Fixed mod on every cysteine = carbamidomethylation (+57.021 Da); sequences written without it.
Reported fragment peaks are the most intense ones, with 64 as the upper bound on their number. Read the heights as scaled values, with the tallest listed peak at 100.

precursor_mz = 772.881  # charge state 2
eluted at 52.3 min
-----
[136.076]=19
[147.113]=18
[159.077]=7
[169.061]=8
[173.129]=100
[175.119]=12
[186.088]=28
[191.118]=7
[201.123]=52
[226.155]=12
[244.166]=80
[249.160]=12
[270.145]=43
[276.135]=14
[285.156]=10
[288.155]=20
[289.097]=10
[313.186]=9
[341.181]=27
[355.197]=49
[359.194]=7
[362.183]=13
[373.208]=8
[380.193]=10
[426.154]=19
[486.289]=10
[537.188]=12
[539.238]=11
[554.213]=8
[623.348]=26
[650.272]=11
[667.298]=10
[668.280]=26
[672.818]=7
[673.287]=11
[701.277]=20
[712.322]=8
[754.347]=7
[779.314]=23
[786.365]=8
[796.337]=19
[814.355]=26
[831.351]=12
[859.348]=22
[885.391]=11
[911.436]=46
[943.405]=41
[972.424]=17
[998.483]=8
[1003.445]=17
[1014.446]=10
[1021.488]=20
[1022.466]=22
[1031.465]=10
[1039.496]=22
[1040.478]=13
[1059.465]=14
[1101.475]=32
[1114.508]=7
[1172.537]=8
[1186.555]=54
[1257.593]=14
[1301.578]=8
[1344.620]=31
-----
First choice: SLSAFQCQHIEPK
Confidence: 0.99
Modified residues: only the fixed ones | Chemical formula: C67H105N19O21S | Intensity explained: 63% | Bond coverage: 10 of 12 | From protein: Uncharacterized protein (g.42291, A0A1B6FCV9) | Neutral mass: 1543.747 Da
Interpreted peaks:
* 147.113 = y1
* 244.166 = y2
* 373.208 = y3
* 486.289 = y4
* 623.348 = y5
* 911.436 = y7
* 1039.496 = y8
* 1186.555 = y9
* 1257.593 = y10
* 1344.620 = y11
* 672.818 = y11++
* 201.123 = b2
* 288.155 = b3
* 359.194 = b4
* 1059.465 = b9
* 1172.537 = b10
* 1301.578 = b11
* 226.155 = y2-H2O
* 355.197 = y3-H2O
* 1021.488 = y8-H2O
* 1022.466 = y8-NH3
* 270.145 = b3-H2O
* 341.181 = b4-H2O
* 173.129 = a2
* 1031.465 = a9
* 159.077 = int SA
* 276.135 = int FQ
* 289.097 = int QC
* 362.183 = int HIE-H2O
* 380.193 = int HIE
* 426.154 = int CQH
* 539.238 = int CQHI
* 554.213 = int QCQH

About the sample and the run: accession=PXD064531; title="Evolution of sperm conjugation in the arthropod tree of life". The sample: organism: Cuerna striata; material: spermatostyles (pooled from several males); extract: SDS-PAGE gel slice, in-gel tryptic digest; fraction: gel slice 2. Proteins were proteolysed with trypsin. Instrument | Orbitrap Fusion Lumos.